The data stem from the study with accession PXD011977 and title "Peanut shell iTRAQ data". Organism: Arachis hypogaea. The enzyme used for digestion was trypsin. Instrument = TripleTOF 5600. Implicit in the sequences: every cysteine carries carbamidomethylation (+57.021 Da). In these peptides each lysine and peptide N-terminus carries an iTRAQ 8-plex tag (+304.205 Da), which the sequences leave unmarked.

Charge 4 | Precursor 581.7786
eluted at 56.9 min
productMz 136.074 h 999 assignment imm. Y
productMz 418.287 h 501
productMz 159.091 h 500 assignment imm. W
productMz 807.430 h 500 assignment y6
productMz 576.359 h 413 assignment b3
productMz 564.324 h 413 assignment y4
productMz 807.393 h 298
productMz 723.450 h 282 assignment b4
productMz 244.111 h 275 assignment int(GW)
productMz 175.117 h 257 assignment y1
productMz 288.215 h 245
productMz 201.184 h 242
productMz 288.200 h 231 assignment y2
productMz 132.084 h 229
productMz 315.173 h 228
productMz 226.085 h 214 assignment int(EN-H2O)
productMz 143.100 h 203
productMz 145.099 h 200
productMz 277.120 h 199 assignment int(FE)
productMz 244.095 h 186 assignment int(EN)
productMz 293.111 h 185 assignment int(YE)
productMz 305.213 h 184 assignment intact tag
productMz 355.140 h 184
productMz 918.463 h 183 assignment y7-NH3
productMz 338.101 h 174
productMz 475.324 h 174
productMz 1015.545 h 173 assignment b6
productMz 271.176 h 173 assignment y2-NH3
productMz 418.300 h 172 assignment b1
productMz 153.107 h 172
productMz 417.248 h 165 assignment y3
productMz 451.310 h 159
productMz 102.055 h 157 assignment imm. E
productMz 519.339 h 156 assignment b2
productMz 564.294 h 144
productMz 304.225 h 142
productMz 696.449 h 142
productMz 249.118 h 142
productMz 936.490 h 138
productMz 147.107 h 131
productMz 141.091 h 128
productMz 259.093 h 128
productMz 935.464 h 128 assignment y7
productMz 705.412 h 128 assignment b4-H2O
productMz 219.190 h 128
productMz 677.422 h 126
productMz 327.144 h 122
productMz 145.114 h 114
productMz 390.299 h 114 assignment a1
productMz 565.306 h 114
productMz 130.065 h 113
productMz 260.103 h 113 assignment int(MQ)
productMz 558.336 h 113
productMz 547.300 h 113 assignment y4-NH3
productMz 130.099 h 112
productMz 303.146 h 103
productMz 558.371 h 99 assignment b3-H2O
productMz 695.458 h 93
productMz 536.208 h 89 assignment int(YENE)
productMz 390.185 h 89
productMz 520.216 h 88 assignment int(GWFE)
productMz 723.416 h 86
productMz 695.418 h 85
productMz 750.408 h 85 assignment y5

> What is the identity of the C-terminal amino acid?
Arginine, R.

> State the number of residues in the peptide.
Residue count: 16.

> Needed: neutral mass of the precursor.
2323.085 Da; that is (m/z − 1.00728) times 4.

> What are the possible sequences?
- LTGFYENEMQGWFEIR (99%)

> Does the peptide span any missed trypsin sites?
There are none.

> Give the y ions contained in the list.
y1, y2, y3, y4, y5, y6 and y7.

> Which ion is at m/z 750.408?
m/z 750.408 is y5: the last 5 residues (WFEIR), charge 1+.